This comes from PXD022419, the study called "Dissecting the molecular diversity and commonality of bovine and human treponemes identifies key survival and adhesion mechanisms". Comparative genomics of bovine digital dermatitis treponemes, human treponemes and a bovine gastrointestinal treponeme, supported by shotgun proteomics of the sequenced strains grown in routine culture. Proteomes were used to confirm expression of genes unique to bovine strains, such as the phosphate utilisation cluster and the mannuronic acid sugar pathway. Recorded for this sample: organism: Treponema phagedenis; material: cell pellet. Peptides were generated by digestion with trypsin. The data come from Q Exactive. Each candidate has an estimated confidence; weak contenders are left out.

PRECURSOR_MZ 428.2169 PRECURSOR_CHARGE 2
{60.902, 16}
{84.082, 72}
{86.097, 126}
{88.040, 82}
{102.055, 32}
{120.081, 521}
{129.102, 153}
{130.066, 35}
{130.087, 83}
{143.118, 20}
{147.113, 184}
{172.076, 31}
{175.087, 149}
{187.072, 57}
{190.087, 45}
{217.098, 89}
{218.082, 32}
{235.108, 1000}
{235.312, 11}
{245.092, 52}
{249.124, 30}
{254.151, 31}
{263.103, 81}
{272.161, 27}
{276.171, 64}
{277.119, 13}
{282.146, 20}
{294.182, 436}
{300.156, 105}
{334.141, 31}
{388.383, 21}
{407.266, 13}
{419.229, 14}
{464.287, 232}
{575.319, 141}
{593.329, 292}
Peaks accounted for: [(147.113, "y1"), (294.182, "y2"), (407.266, "y3"), (464.287, "y4"), (593.329, "y5"), (263.103, "b2"), (129.102, "y1-H2O"), (130.087, "y1-NH3"), (276.171, "y2-H2O"), (575.319, "y5-H2O"), (245.092, "b2-H2O"), (88.040, "a1"), (235.108, "a2"), (187.072, "int EG"), (249.124, "int FE-CO"), (277.119, "int FE"), (282.146, "int EGI-H2O"), (300.156, "int EGI"), (334.141, "int FEG"), (84.082, "immonium K-NH3"), (86.097, "immonium L/I"), (102.055, "immonium E"), (120.081, "immonium F")]
Likeliest peptide: DFEGIFK
How sure: very high, 99%
Molecular formula: C41H58N8O12; Calculated monoisotopic mass: 854.4174 Da; Matched intensity: 88%; Bonds covered: 5 of 6; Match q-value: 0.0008; Precursor neutral mass: 854.419 Da